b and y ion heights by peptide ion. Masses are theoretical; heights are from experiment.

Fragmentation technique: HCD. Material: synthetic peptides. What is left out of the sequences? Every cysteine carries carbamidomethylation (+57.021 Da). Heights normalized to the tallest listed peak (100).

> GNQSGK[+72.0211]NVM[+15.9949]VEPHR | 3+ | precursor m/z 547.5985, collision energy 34
MZ:156.59 | i:1 | annotation:y2++;
MZ:172.07 | i:21 | annotation:b2+;
MZ:175.12 | i:23 | annotation:y1+;
MZ:205.12 | i:6 | annotation:y3++;
MZ:269.64 | i:1 | annotation:y4++;
MZ:300.13 | i:6 | annotation:b3+;
MZ:312.18 | i:6 | annotation:y2+;
MZ:319.17 | i:1 | annotation:y5++;
MZ:387.16 | i:3 | annotation:b4+;
MZ:392.69 | i:7 | annotation:y6++;
MZ:409.23 | i:100 | annotation:y3+;
MZ:429.21 | i:1 | annotation:b8++;
MZ:442.23 | i:5 | annotation:y7++;
MZ:444.18 | i:1 | annotation:b5+;
MZ:499.25 | i:4 | annotation:y8++;
MZ:538.27 | i:38 | annotation:y4+;
MZ:599.31 | i:5 | annotation:y9++;
MZ:627.82 | i:4 | annotation:y10++;
MZ:637.34 | i:52 | annotation:y5+;
MZ:644.30 | i:1 | annotation:b6+;
MZ:671.33 | i:5 | annotation:y11++;
MZ:758.34 | i:2 | annotation:b7+;
MZ:784.38 | i:36 | annotation:y6+;
MZ:857.41 | i:2 | annotation:b8+;
MZ:883.45 | i:12 | annotation:y7+;
MZ:997.49 | i:16 | annotation:y8+;
MZ:1197.60 | i:1 | annotation:y9+;
MZ:1254.63 | i:2 | annotation:y10+;
MZ:1341.66 | i:1 | annotation:y11+

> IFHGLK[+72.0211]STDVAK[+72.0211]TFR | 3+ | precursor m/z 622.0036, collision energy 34
MZ:175.12 | i:47 | annotation:y1+;
MZ:261.16 | i:13 | annotation:b2+;
MZ:312.18 | i:6 | annotation:y4++;
MZ:322.19 | i:10 | annotation:y2+;
MZ:347.70 | i:6 | annotation:y5++;
MZ:384.72 | i:6 | annotation:b6++;
MZ:398.22 | i:10 | annotation:b3+;
MZ:423.24 | i:41 | annotation:y3+;
MZ:428.24 | i:3 | annotation:b7++;
MZ:455.24 | i:12 | annotation:b4+;
MZ:536.28 | i:7 | annotation:b9++;
MZ:568.32 | i:14 | annotation:b5+;
MZ:623.35 | i:61 | annotation:y4+;
MZ:694.39 | i:100 | annotation:y5+;
MZ:768.44 | i:31 | annotation:b6+;
MZ:793.46 | i:31 | annotation:y6+;
MZ:855.47 | i:5 | annotation:b7+;
MZ:908.48 | i:32 | annotation:y7+;
MZ:1009.53 | i:8 | annotation:y8+;
MZ:1071.55 | i:30 | annotation:b9+;
MZ:1096.56 | i:9 | annotation:y9+;
MZ:1170.62 | i:4 | annotation:b10+;
MZ:1241.65 | i:4 | annotation:b11+

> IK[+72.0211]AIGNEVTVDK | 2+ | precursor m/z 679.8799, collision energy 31
MZ:147.11 | i:40 | annotation:y1+;
MZ:262.14 | i:27 | annotation:y2+;
MZ:314.21 | i:72 | annotation:b2+;
MZ:361.21 | i:12 | annotation:y3+;
MZ:385.24 | i:80 | annotation:b3+;
MZ:399.72 | i:3 | annotation:b7++;
MZ:431.22 | i:5 | annotation:y8++;
MZ:462.26 | i:33 | annotation:y4+;
MZ:498.33 | i:4 | annotation:b4+;
MZ:555.35 | i:1 | annotation:b5+;
MZ:561.32 | i:13 | annotation:y5+;
MZ:623.34 | i:13 | annotation:y11++;
MZ:669.39 | i:2 | annotation:b6+;
MZ:690.37 | i:4 | annotation:y6+;
MZ:798.44 | i:2 | annotation:b7+;
MZ:804.41 | i:12 | annotation:y7+;
MZ:861.43 | i:47 | annotation:y8+;
MZ:974.52 | i:37 | annotation:y9+;
MZ:1045.55 | i:100 | annotation:y10+;
MZ:1245.67 | i:1 | annotation:y11+

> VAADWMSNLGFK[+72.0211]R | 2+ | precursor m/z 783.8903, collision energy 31
MZ:171.11 | i:96 | annotation:b2+;
MZ:175.12 | i:24 | annotation:y1+;
MZ:242.15 | i:15 | annotation:b3+;
MZ:357.18 | i:33 | annotation:b4+;
MZ:375.24 | i:18 | annotation:y2+;
MZ:522.30 | i:16 | annotation:y3+;
MZ:543.26 | i:10 | annotation:b5+;
MZ:579.32 | i:50 | annotation:y4+;
MZ:674.30 | i:5 | annotation:b6+;
MZ:692.41 | i:18 | annotation:y5+;
MZ:734.36 | i:1 | annotation:y12++;
MZ:761.33 | i:1 | annotation:b7+;
MZ:806.45 | i:18 | annotation:y6+;
MZ:875.37 | i:3 | annotation:b8+;
MZ:893.48 | i:100 | annotation:y7+;
MZ:1024.52 | i:87 | annotation:y8+;
MZ:1210.60 | i:26 | annotation:y9+;
MZ:1325.63 | i:23 | annotation:y10+;
MZ:1396.67 | i:15 | annotation:y11+;
MZ:1467.70 | i:6 | annotation:y12+

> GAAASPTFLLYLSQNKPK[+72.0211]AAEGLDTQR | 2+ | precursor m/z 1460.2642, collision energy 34
MZ:175.12 | i:17 | annotation:y1+;
MZ:200.10 | i:15 | annotation:b3+;
MZ:358.17 | i:11 | annotation:b5+;
MZ:404.23 | i:71 | annotation:y3+;
MZ:519.25 | i:9 | annotation:y4+;
MZ:689.36 | i:35 | annotation:y6+;
MZ:816.43 | i:13 | annotation:b9+;
MZ:889.44 | i:23 | annotation:y8+;
MZ:960.47 | i:25 | annotation:y9+;
MZ:1257.64 | i:77 | annotation:y11+;
MZ:1258.66 | i:100 | annotation:b24++;
MZ:1385.74 | i:17 | annotation:y12+

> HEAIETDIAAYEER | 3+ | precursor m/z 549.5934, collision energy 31
MZ:175.12 | i:97 | annotation:y1+;
MZ:226.12 | i:19 | annotation:b4++;
MZ:267.11 | i:25 | annotation:b2+;
MZ:290.64 | i:1 | annotation:b5++;
MZ:298.64 | i:4 | annotation:y4++;
MZ:304.16 | i:27 | annotation:y2+;
MZ:334.16 | i:5 | annotation:y5++;
MZ:338.15 | i:21 | annotation:b3+;
MZ:341.16 | i:7 | annotation:b6++;
MZ:433.20 | i:24 | annotation:y3+;
MZ:451.23 | i:40 | annotation:b4+;
MZ:455.22 | i:10 | annotation:b8++;
MZ:483.73 | i:12 | annotation:y8++;
MZ:490.74 | i:3 | annotation:b9++;
MZ:526.26 | i:19 | annotation:b10++;
MZ:580.27 | i:24 | annotation:b5+;
MZ:596.27 | i:56 | annotation:y4+;
MZ:667.30 | i:63 | annotation:y5+;
MZ:681.32 | i:17 | annotation:b6+;
MZ:738.34 | i:100 | annotation:y6+;
MZ:755.36 | i:1 | annotation:y13++;
MZ:796.35 | i:94 | annotation:b7+;
MZ:851.43 | i:6 | annotation:y7+;
MZ:909.43 | i:12 | annotation:b8+;
MZ:966.45 | i:2 | annotation:y8+;
MZ:980.47 | i:1 | annotation:b9+;
MZ:1051.51 | i:1 | annotation:b10+